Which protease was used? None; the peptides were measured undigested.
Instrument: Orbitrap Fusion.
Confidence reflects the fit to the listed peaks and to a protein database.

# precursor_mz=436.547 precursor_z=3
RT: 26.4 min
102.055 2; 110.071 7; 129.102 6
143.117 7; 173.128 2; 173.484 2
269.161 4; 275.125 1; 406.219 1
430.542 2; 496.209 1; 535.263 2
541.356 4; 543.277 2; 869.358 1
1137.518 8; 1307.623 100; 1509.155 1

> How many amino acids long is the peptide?
Length: 11 residues.

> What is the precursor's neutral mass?
1306.619 Da [(m/z − 1.00728) × 3].

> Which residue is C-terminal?
L/I, that is, leucine or isoleucine.

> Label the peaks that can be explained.
- 269.161: y2 +HL
- 406.219: y3 +H
- 535.263: y4 +E
- 1137.518: y9
- 543.277: b5
- 496.209: y8-H2O(2+)
- 143.117: a2
- 430.542: precursor-H2O(3+)
- 1307.623: precursor
- 102.055: immonium E
- 110.071: immonium H

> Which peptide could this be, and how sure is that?
GIKEDTEEHHL (high, 99%)